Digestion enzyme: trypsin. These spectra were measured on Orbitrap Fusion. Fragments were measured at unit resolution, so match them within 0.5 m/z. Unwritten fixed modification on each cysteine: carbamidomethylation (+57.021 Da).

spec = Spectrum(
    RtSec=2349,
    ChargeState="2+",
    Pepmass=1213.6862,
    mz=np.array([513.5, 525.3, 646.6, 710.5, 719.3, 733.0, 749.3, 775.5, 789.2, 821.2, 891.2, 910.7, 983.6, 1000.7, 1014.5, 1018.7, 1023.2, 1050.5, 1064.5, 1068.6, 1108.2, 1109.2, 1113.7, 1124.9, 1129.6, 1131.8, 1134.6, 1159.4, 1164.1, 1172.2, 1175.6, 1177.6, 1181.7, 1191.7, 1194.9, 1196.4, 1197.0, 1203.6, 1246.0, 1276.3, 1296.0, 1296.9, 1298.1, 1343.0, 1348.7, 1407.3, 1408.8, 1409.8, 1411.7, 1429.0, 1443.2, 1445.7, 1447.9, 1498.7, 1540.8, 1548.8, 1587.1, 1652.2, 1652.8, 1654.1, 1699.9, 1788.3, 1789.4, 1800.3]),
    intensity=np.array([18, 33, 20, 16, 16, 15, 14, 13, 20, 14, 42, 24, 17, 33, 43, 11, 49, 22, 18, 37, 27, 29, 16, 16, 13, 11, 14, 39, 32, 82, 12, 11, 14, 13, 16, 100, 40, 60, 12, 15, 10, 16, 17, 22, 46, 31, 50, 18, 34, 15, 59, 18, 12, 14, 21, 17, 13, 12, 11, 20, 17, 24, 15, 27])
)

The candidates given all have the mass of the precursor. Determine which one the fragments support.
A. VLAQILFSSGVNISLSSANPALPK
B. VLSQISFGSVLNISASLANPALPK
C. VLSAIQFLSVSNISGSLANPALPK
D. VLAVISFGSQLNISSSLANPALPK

Answer: B

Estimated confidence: 99%
Identified fragments: y5 at 525.3, y7 at 710.5, y9 at 910.7, y11 at 1068.6, y12 at 1181.7, y13 at 1296.0, y14 at 1408.8, y17 at 1652.2, y23(2+) at 1164.1, b7 at 775.5, b10 at 1018.7, b11 at 1131.8, b14 at 1445.7, y11-18 at 1050.5, b11-18 at 1113.7, b17-17 at 1699.9, a5 at 513.5, y14+i at 1409.8